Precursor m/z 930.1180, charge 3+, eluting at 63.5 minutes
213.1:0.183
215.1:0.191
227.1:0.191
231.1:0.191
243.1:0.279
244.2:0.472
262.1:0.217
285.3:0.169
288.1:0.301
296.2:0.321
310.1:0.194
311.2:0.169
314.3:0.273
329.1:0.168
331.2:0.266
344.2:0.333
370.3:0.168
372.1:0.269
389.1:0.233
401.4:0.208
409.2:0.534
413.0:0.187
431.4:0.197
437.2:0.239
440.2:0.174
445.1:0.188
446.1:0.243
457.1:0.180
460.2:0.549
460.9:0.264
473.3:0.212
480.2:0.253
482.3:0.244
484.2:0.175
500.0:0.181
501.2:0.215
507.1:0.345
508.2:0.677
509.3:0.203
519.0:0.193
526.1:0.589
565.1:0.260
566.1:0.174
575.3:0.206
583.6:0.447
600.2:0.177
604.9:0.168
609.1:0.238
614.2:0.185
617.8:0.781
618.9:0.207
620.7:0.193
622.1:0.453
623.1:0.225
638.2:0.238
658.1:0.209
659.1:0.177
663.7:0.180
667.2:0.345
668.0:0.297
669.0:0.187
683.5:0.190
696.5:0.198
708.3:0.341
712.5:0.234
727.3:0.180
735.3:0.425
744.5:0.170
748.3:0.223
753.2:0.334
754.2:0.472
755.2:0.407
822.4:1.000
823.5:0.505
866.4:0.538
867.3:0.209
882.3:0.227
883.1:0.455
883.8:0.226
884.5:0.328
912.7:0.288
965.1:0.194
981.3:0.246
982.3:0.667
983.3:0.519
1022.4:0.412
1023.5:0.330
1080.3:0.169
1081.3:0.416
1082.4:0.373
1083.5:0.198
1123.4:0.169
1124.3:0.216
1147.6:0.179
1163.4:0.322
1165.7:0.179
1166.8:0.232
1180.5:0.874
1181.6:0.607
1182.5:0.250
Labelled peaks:
- y2, 262.1
- b3, 296.2
- b4, 409.2
- a5, 480.2
- y4, 507.1
- b5, 508.2
- b5 isotope, 509.3
- y5, 622.1
- y5 isotope, 623.1
- b7, 708.3
- y6, 735.3
- b14^2, 748.3
- b8, 822.4
- b8 isotope, 823.5
- y7, 866.4
- y7 isotope, 867.3
- b17^2, 883.8
- y9, 1022.4
- y9 isotope, 1023.5
- y10, 1123.4
- y11, 1180.5
- y11 isotope, 1181.6
Best match: VPVLVAENPMDC(+57.02)VAIGTGVMLDNMDK
Posterior probability: 0.99
Lower-ranked matches: -
Theoretical neutral mass: 2787.3315 Da
Mass error: +0.2 ppm
Share of listed intensity explained: 31%
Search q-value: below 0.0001
Protein: Cell shape-determining protein Mbl (mbl, P39751)
Location: 301-326
Species: Bacillus subtilis

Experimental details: The sample is from Bacillus subtilis subsp. subtilis NCIB 3610 = ATCC 6051 = DSM 10. The sample: strain: NCIB 3610; material: pellicle biofilm cells; time: 32 h. The digest was prepared with trypsin. Dissociation method: HCD. Fragment masses are of low resolution, good to about 0.5 m/z.